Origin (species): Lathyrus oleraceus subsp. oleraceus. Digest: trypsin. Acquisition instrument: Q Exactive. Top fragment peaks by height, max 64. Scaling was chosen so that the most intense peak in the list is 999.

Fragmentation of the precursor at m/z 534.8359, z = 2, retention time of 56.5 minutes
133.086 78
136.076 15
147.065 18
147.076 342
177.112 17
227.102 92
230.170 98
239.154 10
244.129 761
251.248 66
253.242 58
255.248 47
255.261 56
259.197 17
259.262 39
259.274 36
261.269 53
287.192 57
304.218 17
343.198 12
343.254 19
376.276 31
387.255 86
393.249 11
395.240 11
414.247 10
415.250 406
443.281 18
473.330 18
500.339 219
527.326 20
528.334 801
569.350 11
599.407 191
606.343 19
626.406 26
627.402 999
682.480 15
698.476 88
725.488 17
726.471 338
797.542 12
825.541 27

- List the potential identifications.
  * [TMT6plex]-GQLVVVPQ (99%)

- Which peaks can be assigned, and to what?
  {"y1": 147.076, "y2": 244.129, "y3": 343.198, "b1": 287.192, "b2": 415.250, "b3": 528.334, "b4": 627.402, "b5": 726.471, "b6": 825.541, "y2-NH3": 227.102, "a1": 259.197, "a2": 387.255, "a3": 500.339, "a4": 599.407, "a5": 698.476, "a6": 797.542, "whole tag": 230.170}

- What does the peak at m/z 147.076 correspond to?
  m/z 147.076 is y1: the last residue (Q), charge 1+.

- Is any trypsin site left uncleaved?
  Zero.